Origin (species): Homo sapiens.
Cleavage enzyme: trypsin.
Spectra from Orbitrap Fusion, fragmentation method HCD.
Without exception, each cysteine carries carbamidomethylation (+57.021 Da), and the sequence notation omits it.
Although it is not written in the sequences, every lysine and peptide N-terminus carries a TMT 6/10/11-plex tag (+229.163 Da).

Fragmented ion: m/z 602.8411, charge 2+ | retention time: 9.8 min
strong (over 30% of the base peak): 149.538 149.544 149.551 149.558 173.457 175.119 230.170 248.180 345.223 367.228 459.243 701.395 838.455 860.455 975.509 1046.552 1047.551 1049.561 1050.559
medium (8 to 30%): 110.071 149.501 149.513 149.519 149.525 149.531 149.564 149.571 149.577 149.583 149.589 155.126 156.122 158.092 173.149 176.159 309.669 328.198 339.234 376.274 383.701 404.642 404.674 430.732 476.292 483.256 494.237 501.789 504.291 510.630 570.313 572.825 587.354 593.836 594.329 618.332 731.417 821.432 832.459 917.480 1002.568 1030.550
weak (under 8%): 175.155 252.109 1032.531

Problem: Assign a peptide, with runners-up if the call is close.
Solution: HHNLEGLR [confident]

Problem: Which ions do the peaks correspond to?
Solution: 175.119 -> y1; 345.223 -> y3; 587.354 -> y5; 701.395 -> y6; 838.455 -> y7; 367.228 -> b1; 504.291 -> b2; 618.332 -> b3; 731.417 -> b4; 860.455 -> b5; 430.732 -> b5²⁺; 917.480 -> b6; 459.243 -> b6²⁺; 158.092 -> y1-NH3; 328.198 -> y3-NH3; 821.432 -> y7-NH3; 339.234 -> a1; 476.292 -> a2; 832.459 -> a5; 593.836 -> precursor-H2O²⁺; 594.329 -> precursor-NH3²⁺; 494.237 -> internal HNLE; 110.071 -> imm(H); 230.170 -> cleaved tag

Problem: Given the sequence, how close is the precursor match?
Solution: The calculated m/z comes out at 602.8410, for an error of +0.1 ppm.